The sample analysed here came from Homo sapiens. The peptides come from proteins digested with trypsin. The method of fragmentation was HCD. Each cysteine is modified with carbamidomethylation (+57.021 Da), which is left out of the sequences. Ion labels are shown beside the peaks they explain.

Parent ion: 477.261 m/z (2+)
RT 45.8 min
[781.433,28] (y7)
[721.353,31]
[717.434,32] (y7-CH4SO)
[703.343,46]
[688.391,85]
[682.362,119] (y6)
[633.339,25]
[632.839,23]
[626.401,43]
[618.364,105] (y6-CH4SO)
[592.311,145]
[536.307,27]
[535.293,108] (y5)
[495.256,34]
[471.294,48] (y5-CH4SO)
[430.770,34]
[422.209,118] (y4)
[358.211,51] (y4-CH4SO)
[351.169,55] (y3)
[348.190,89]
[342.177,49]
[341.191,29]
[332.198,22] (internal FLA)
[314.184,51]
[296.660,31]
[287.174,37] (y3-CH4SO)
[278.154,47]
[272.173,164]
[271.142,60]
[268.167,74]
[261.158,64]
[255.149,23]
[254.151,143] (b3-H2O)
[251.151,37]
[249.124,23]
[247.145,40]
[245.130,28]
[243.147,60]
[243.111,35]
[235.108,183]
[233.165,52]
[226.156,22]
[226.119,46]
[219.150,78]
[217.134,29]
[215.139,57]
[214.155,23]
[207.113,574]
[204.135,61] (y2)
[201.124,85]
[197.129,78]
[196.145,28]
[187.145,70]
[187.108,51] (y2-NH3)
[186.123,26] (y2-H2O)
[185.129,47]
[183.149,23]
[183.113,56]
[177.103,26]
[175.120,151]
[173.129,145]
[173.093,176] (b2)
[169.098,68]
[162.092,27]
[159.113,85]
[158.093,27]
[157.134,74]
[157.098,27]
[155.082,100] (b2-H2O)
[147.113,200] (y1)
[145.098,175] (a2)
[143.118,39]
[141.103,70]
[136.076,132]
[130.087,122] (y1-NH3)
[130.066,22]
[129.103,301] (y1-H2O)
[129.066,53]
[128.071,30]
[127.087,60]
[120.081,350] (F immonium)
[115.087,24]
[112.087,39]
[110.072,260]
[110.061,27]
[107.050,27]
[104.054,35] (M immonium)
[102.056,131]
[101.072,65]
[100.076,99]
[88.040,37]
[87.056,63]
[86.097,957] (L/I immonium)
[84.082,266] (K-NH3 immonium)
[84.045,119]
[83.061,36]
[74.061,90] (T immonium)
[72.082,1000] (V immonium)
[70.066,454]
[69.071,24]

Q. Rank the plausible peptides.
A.
- ATVFLAM(ox)GK (prob. 0.99)

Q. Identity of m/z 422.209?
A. It is y4 at m/z 422.209: the last 4 residues (AMGK), charge 1+.

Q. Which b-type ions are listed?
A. b2.

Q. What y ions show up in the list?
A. y1, y2, y3, y4, y5, y6 and y7.

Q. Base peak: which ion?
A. You are looking at V immonium at m/z 72.082, which corresponds to the immonium ion of valine.